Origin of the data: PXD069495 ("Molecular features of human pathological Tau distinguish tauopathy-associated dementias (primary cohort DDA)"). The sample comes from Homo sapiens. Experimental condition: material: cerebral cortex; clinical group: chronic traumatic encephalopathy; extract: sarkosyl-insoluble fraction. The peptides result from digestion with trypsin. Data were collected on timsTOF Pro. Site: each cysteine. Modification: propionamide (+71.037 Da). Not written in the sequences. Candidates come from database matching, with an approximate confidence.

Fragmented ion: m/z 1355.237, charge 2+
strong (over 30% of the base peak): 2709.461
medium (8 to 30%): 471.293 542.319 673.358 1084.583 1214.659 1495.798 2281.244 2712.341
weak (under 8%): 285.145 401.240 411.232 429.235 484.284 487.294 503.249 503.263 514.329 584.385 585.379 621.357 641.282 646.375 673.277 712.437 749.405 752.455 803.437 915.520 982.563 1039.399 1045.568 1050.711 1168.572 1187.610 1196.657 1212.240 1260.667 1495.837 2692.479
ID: ESLVLPIYEGIPVLNCWGALPLGGK (confidence 90%)
Modified residues: only the fixed ones
Bond coverage: 7 of 24
Precursor neutral mass: 2708.459 Da
Peak assignments: a4 at 401.24, b4 at 429.24, y5 at 471.29, internal LPIY at 487.29, internal PIYE at 503.25, b5 at 542.32, b6-18 at 621.36, internal PIYEGI at 673.36, y8 at 712.44, b7 at 752.46, b8 at 915.52, y20^2 at 1084.58, b11-18 at 1196.66, b11 at 1214.66, y14 at 1495.80, y21 at 2281.24, precursor at 2709.46